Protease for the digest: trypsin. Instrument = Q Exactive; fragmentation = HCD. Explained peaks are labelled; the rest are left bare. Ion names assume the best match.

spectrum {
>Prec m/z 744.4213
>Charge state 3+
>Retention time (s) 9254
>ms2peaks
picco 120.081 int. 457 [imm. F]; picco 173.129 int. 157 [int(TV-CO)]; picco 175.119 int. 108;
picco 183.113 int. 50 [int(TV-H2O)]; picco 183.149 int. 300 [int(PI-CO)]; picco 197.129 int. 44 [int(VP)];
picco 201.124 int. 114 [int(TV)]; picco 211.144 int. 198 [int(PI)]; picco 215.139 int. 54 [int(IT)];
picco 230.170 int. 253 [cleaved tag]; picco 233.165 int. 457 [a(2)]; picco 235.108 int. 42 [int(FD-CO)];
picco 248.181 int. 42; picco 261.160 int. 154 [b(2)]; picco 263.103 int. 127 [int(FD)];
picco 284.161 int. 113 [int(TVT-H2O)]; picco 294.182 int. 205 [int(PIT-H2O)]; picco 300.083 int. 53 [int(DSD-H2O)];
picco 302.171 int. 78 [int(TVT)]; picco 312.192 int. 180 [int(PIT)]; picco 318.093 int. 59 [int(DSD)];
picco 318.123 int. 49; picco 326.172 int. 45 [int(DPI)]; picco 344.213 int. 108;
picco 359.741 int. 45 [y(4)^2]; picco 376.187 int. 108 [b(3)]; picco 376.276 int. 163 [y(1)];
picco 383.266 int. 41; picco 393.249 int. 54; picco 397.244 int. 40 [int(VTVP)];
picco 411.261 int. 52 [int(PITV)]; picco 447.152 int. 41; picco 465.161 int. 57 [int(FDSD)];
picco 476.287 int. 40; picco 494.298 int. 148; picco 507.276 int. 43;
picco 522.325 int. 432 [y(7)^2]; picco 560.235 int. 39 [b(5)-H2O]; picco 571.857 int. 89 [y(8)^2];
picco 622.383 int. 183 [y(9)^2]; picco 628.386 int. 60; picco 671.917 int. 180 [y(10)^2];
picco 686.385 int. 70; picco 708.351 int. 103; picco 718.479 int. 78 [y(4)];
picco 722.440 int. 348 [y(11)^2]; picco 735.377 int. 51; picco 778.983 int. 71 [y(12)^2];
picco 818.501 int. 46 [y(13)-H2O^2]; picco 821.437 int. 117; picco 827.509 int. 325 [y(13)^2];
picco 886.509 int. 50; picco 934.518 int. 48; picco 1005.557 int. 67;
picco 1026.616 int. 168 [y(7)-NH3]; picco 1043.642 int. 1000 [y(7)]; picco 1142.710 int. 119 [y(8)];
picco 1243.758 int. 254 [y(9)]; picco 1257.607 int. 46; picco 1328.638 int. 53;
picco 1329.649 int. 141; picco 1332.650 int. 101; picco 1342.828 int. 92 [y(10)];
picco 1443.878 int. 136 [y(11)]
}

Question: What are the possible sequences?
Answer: LFDSDPITVTVPVEVSRK[TMT6plex] (very strong, 99%)

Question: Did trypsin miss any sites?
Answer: Yes, 1; the enzyme did not cut after R17.

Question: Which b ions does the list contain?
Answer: b2 and b3.

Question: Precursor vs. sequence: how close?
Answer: The mass error is +0.4 ppm, as the calculated m/z is 744.4210.

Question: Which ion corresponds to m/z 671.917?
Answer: The peak at m/z 671.917 is y(10)^2: the last 10 residues (VTVPVEVSRK), charge 2+.